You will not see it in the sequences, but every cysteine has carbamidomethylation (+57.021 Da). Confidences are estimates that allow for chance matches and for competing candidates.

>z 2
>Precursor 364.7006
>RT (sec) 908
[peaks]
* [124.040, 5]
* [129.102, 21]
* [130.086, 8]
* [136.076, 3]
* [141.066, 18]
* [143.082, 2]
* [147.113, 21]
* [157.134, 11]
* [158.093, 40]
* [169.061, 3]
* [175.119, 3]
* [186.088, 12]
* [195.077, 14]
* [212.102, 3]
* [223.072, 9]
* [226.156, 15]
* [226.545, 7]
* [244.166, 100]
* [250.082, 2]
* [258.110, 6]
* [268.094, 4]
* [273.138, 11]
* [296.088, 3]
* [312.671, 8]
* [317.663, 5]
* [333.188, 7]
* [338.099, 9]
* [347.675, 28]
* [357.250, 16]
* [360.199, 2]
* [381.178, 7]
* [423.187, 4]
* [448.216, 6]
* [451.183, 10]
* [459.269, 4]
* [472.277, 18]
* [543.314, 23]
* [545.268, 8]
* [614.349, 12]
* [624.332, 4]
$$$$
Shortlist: {"NAADLPK": "confident"}
Modifications: none
Chemical formula: C31H53N9O11
Neutral mass: 727.387 Da
Order not shown by the fragments: none
Peak identities: {"y1-H2O": 129.10, "y1-NH3": 130.09, "int AA": 143.08, "y1": 147.11, "a2": 158.09, "b2-NH3": 169.06, "b2": 186.09, "y2-H2O": 226.16, "y2": 244.17, "int AAD": 258.11, "y3": 357.25, "y4": 472.28, "y5": 543.31, "y6": 614.35}

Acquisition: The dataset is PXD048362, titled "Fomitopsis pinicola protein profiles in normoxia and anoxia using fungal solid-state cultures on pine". The sample comes from Fomitopsis pinicola. Proteins run briefly into SDS-PAGE, excised as a single band, trypsin digested; peptides analysed by LC-MS/MS on an Orbitrap (Q-Exactive HF / Exploris 480). The enzyme used for digestion was trypsin. These spectra were measured on Orbitrap Exploris 480.